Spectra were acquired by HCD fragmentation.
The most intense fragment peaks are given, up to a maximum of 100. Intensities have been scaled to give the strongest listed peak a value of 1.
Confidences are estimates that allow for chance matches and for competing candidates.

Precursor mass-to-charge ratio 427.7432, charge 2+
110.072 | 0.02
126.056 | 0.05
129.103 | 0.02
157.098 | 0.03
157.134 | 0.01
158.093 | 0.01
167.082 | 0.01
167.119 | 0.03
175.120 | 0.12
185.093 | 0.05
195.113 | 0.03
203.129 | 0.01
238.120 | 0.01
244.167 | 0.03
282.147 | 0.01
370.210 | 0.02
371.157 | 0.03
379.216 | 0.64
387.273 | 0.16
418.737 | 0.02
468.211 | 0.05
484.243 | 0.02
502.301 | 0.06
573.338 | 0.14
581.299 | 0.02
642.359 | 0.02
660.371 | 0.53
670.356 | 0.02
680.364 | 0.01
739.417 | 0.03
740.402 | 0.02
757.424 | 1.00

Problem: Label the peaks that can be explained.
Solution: {"int PS-CO": 157.098, "y1-NH3": 158.093, "int PS-H2O": 167.082, "a2": 167.119, "y1": 175.120, "int PS": 185.093, "b2": 195.113, "b3": 282.147, "y7-H2O²⁺": 370.210, "int PSAD": 371.157, "y7²⁺": 379.216, "y3": 387.273, "precursor-H2O²⁺": 418.737, "b5": 468.211, "int PSADL": 484.243, "y4": 502.301, "y5": 573.338, "b6": 581.299, "y6-H2O": 642.359, "y6": 660.371, "b7": 680.364, "y7-H2O": 739.417, "y7-NH3": 740.402, "y7": 757.424}

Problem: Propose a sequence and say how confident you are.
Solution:
1) PPSADLVR (prob. 99%)

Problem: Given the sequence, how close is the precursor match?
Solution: Using the theoretical m/z of 427.7402, one obtains an error of +7.1 ppm.